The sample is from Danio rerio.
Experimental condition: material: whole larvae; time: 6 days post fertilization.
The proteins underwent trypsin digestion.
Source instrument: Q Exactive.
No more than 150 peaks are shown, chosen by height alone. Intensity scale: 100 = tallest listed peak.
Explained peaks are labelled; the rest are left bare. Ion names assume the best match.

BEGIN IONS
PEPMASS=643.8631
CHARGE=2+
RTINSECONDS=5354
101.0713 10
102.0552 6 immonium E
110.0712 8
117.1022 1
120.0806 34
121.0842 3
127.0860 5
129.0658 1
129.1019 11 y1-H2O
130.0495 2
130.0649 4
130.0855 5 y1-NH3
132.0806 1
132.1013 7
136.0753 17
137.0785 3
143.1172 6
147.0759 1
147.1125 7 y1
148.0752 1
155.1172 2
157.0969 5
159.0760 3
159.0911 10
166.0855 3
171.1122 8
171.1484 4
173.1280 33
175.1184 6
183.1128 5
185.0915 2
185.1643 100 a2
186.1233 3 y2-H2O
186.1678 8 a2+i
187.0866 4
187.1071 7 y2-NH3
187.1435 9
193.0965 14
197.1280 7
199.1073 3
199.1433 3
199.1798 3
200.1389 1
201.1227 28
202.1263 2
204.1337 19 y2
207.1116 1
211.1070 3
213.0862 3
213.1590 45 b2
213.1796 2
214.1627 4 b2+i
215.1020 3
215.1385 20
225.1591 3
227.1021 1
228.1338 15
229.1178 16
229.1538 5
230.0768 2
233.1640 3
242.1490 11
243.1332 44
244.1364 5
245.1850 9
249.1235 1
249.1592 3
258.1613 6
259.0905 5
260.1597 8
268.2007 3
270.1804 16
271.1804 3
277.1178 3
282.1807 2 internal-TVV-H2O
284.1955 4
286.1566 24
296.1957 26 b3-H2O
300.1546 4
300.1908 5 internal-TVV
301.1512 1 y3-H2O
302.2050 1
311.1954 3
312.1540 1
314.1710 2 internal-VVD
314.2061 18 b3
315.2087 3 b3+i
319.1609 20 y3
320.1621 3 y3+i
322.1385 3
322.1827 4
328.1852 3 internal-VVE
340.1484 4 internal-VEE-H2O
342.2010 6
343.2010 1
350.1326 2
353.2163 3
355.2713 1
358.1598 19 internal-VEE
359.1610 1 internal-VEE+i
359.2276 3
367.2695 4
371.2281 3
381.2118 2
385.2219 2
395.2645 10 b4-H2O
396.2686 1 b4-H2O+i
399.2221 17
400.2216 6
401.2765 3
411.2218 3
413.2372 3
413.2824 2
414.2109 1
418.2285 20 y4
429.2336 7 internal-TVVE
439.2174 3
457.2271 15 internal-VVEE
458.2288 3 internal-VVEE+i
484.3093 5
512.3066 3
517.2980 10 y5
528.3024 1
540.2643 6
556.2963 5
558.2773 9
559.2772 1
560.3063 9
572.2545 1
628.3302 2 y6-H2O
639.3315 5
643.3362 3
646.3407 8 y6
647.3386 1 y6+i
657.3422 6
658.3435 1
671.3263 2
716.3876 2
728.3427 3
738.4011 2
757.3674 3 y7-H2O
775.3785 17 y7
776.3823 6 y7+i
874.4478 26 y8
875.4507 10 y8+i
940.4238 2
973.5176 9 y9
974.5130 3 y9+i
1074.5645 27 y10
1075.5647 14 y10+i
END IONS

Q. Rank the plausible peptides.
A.
1. VITVVEEVVDGK | secure

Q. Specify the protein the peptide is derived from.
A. Keratin, type 1, gene 19d (krt1-19d, Q1LXK0), residues 395 to 406.